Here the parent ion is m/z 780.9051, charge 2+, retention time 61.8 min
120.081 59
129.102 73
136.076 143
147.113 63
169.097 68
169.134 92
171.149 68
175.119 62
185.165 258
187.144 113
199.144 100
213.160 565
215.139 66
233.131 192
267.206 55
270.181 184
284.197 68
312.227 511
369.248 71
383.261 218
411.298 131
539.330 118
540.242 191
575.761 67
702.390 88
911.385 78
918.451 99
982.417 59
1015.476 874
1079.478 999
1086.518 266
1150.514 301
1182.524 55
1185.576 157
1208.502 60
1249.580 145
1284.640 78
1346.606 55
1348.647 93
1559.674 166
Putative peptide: VIVVAPAMNSAM(ox)WR (low); else VIVVAPAM(ox)NSAMWR (low)
Precursor neutral mass: 1559.796 Da
Labelled peaks under the best match: internal AP 169.10, internal VV-CO 171.15, y(1)+ 175.12, a(2)+ 185.17, internal VV 199.14, b(2)+ 213.16, internal VVA 270.18, b(3)+ 312.23, b(4)+ 411.30, y(9)++ 540.24, y(10)++ 575.76, y(7)+ 911.39, y(8)+ 982.42, y(9)-CH4SO+ 1015.48, y(9)+ 1079.48, y(10)-CH4SO+ 1086.52, y(10)+ 1150.51, y(11)-CH4SO+ 1185.58, y(11)+ 1249.58, y(12)+ 1348.65

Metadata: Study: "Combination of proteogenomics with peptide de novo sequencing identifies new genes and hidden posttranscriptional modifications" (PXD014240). Sample origin: Sordaria macrospora. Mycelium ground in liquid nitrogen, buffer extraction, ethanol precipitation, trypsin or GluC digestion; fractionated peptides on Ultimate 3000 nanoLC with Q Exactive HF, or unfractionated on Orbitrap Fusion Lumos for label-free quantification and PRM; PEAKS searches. The sample: strain: R19027 (wild type); genotype: wild type; genome: PRJNA391581; material: mycelium; time: 7 days; medium: BMM liquid medium; method: trypsin digestion, pH 8. Proteins were subjected to digestion with trypsin.